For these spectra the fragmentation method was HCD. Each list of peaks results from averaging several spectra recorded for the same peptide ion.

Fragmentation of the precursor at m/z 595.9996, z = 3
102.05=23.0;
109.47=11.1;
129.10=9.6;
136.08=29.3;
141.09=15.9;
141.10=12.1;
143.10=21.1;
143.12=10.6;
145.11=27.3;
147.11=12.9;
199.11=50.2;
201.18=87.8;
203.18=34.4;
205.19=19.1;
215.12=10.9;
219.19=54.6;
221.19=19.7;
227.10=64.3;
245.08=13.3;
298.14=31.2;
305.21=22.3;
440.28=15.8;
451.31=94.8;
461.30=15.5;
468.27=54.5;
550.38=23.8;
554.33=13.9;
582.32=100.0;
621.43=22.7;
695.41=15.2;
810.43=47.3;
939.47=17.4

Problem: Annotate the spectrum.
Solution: 451.31 = y(1), 550.38 = y(2), 621.43 = y(3), 468.27 = b(1), 582.32 = b(2), 695.41 = b(3), 810.43 = b(4), 939.47 = b(5), 440.28 = a(1), 554.33 = a(2), 199.11 = int EP-CO, 227.10 = int EP, 245.08 = int DE, 298.14 = int PEA, 102.05 = imm. E, 136.08 = imm. Y, 305.21 = cleaved tag

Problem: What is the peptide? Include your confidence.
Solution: (itraq8)-YNIDEPEAVK(itraq8)
Estimated confidence: 0.99
Competing matches: nothing close

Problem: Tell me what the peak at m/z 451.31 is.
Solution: The m/z 451.31 peak is y(1), meaning the last residue (K), charge 1+.

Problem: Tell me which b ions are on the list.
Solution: b1, b2, b3, b4 and b5.

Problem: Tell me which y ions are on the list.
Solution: y1, y2 and y3.